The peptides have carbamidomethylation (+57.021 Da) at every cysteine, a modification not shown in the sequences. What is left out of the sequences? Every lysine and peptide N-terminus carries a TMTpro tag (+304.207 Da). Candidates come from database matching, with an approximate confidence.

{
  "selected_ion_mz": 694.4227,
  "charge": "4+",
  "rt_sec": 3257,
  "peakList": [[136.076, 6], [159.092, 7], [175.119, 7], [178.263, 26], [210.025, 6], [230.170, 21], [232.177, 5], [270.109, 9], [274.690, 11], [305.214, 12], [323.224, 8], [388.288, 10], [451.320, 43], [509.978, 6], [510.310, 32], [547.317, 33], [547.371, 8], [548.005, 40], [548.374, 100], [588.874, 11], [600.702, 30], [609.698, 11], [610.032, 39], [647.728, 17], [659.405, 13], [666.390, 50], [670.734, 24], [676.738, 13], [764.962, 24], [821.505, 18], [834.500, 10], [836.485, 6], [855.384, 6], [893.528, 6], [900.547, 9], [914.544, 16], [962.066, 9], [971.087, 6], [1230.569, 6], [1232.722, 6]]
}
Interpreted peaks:
  451.32 y1
  548.37 y2
  274.69 y2^2+
  834.50 y5
  764.96 b5^2+
  510.31 b5^3+
  821.51 b6^2+
  548.01 b6^3+
  914.54 b7^2+
  610.03 b7^3+
  971.09 b8^2+
  647.73 b8^3+
  676.74 b9^3+
  659.41 y3-NH3
  159.09 imm(W)
  305.21 tag ion
First choice: KKDEDLWISAQPK
Confidence in the match: 99%
Modified residues: only the fixed ones | Elemental formula: C102[13C]28H212N22[15N]8O34 | Precursor mass error: +4.8 ppm | Backbone bonds with an ion: 7 of 12 | From protein: RIKEN cDNA 4930523C07 gene (4930523C07Rik, E9Q2T4) | Location: 75-87 | Order not fixed by the main ion series: K1-D5, A10-Q11

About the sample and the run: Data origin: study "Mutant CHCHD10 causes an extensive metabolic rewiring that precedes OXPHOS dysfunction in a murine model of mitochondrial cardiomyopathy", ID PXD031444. Species sampled: Mus musculus. Experimental condition: material: heart. Digestion: trypsin. Instrument used: Orbitrap Fusion Lumos. Fragmentation used: HCD.